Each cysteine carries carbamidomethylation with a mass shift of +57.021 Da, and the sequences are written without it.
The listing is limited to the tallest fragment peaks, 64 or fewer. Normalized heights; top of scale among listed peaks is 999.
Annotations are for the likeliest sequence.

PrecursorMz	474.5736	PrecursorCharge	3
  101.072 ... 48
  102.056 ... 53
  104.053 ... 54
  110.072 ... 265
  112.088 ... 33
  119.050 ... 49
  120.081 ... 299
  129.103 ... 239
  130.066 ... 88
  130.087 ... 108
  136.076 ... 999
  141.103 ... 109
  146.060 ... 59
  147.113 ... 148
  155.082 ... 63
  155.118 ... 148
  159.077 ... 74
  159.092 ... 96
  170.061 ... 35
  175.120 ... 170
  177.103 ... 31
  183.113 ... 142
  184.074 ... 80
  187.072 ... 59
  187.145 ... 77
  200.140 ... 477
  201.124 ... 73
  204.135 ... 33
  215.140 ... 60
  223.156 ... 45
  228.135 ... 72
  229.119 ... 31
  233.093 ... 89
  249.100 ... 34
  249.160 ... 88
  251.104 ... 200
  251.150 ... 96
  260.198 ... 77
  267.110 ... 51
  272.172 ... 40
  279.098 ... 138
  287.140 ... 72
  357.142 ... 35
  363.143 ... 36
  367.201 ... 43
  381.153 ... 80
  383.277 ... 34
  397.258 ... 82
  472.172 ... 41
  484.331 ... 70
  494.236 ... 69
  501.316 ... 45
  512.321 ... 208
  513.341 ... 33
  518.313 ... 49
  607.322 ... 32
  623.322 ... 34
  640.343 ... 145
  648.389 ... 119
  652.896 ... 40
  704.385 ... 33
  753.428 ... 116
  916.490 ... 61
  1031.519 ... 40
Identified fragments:
y1+: 147.113
y2+: 260.198
y3+: 397.258
y5+: 640.343
y6+: 753.428
y7+: 916.490
y8+: 1031.519
b2+: 228.135
y1-H2O+: 129.103
y1-NH3+: 130.087
y5-NH3+: 623.322
a2+: 200.140
NEH-H2O internal: 363.143
NEH internal: 381.153
LNEH internal: 494.236
imm E: 102.056
imm H: 110.072
imm Y: 136.076
Candidate sequences:
1) NIYDYLNEHLK (near certain)
Modifications: none
Monoisotopic mass: 1420.6987 Da
Matched intensity: 47%
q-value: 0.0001
Organism: Neurospora crassa

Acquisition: The origin of the sample is Neurospora crassa. The sample: strain: FGSC 2489; genotype: wild type; medium: Vogel's salts, pre-grown on 2% sucrose; treatment: D-xylose; dose: 2 mM; time: 2 minute. Cleaved with trypsin. The data come from Q Exactive.